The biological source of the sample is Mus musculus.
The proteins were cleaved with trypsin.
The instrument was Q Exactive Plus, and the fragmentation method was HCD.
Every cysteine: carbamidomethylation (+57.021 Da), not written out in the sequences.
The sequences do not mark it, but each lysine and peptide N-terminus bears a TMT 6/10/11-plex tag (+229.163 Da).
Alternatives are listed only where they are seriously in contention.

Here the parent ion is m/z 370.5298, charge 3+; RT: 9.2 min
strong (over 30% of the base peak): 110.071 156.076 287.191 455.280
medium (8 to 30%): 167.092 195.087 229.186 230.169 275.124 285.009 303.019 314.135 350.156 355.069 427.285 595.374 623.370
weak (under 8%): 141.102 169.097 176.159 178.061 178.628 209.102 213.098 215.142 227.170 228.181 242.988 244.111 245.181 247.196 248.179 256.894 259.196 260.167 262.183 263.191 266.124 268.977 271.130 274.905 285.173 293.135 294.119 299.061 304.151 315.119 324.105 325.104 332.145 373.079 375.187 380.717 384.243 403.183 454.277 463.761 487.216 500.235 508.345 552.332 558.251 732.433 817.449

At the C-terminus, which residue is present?
Histidine, i.e. H.

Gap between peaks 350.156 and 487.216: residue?
The step is 137.060; histidine (H) has residue mass 137.059 and matches it.

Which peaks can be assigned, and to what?
156.076	y1
293.135	y2
350.156	y3
487.216	y4
244.111	y4++
558.251	y5
287.191	b1
384.243	b2
455.280	b3
552.332	b4
623.370	b5
380.717	b6++
817.449	b7
275.124	y2-H2O
332.145	y3-H2O
259.196	a1
427.285	a3
595.374	a5
141.102	int. PA-CO
167.092	int. HG-CO
169.097	int. PA
195.087	int. HG
209.102	int. AH
266.124	int. AHG
403.183	int. AHGH
500.235	int. PAHGH
110.071	immonium H
230.169	cleaved tag

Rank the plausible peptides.
#1 GPAPAHGHH | 0.99

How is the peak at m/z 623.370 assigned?
m/z 623.370 is assigned as b5, that is, the first 5 residues (GPAPA), charge 1+.

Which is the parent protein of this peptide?
ATP synthase F(0) complex subunit j, mitochondrial (Atp5mj, P56379), residues 50 to 58.

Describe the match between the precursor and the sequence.
Since the calculated m/z is 370.5316, the error works out to -4.8 ppm.

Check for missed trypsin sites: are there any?
There are none.